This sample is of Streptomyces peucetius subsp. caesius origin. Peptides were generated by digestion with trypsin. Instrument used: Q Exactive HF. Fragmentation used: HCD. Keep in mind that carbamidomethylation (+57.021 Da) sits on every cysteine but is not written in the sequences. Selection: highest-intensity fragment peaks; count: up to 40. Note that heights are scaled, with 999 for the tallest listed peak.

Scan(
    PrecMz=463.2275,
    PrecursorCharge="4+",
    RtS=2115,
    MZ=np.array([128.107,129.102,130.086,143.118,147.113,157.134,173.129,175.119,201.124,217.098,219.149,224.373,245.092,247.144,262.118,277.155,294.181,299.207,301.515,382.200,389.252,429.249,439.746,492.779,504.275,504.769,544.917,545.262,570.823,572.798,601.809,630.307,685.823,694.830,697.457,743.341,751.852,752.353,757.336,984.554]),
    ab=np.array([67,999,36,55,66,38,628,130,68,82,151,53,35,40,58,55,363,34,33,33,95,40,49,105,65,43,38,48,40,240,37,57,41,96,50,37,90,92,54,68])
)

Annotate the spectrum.
a2 173.129; y1 175.119; b2 201.124; y9+++ 382.200; y3 389.252; y7++ 439.746; y4 504.275; y9++ 572.798; y10++ 630.307; y11-H2O++ 685.823; y11++ 694.830; y12-NH3++ 743.341; y12++ 751.852; y12++ isotope 752.353

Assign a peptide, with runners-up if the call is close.
TVFNEDHEAFRDTIR (prob. 0.99)

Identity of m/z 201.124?
The peak at m/z 201.124 comes from b2, that is, the first 2 residues (TV), charge 1+.

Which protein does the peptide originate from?
Acyl-CoA dehydrogenase family protein (OGH68_12605, A0ABY6I8C4), residues 4 to 18.